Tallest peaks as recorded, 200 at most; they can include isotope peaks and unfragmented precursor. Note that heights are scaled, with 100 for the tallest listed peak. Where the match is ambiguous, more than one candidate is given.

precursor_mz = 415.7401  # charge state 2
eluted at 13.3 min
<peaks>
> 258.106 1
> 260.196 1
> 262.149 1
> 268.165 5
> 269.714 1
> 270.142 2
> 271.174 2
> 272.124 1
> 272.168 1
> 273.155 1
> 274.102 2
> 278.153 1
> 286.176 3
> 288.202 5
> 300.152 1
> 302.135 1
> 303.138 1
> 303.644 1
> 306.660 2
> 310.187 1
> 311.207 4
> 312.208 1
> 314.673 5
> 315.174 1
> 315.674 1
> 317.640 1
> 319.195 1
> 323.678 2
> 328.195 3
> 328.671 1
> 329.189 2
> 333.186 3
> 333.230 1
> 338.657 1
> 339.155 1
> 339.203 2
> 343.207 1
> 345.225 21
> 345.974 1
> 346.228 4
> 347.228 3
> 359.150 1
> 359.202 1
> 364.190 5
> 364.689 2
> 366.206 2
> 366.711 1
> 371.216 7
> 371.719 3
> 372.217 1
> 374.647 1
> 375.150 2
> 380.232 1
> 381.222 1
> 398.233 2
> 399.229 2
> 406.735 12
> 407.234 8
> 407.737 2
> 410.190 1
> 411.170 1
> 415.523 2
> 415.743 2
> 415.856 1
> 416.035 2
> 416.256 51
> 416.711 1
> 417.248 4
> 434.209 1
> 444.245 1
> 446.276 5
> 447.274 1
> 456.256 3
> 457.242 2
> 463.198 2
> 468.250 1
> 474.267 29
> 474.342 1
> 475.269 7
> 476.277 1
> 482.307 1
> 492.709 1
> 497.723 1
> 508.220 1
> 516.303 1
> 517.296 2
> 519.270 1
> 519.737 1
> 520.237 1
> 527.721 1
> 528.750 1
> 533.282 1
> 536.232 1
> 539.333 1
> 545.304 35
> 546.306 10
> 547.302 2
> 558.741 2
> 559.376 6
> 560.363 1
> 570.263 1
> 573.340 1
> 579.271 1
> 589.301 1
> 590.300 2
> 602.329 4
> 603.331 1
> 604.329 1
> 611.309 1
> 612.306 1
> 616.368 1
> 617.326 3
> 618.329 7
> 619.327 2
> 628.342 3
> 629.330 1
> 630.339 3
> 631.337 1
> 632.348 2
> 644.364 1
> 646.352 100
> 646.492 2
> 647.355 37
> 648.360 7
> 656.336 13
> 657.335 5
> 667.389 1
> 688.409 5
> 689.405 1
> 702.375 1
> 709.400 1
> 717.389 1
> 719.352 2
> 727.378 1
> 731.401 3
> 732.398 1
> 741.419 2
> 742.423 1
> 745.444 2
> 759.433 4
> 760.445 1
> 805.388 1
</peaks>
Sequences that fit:
1. ALTAEGIR [confident]
Formula: C35H63N11O12; Bonds covered: 6 of 7; Source protein: Probable transaldolase (tal, Q1CZW4); Location: 96-103; Taxon: Myxococcus xanthus
Explained peaks:
258.11	int. AEG
268.17	b3-H2O
271.17	y2-NH3
273.16	y5^2
286.18	b3
288.20	y2
302.14	int. TAE
314.67	y6-H2O^2
315.17	y6-H2O^2 isotope
323.68	y6^2
328.20	y3-NH3
339.20	b4-H2O
345.23	y3
346.23	y3 isotope
371.22	y7-H2O^2
371.72	y7-H2O^2 isotope
372.22	y7-H2O^2 2nd isotope
406.74	p-H2O^2
407.23	p-H2O^2 isotope
407.74	p-H2O^2 2nd isotope
415.74	p^2
456.26	y4-H2O
457.24	y4-NH3
474.27	y4
475.27	y4 isotope
545.30	y5
546.31	y5 isotope
628.34	y6-H2O
629.33	y6-NH3
646.35	y6
647.36	y6 isotope
648.36	y6 2nd isotope
741.42	y7-H2O
742.42	y7-H2O isotope
759.43	y7

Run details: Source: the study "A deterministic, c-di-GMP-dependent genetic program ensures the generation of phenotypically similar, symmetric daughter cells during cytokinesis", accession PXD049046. The material is from Myxococcus xanthus. Recorded for this sample: material: cells; treatment: biotin 100 µM and cephalexin 35 µg/ml; time: 4 h; medium: 1% CTT liquid medium; extract: streptavidin enrichment of biotinylated proteins, on-bead tryptic digest. Digested with trypsin. Instrument: Orbitrap Exploris 480, HCD.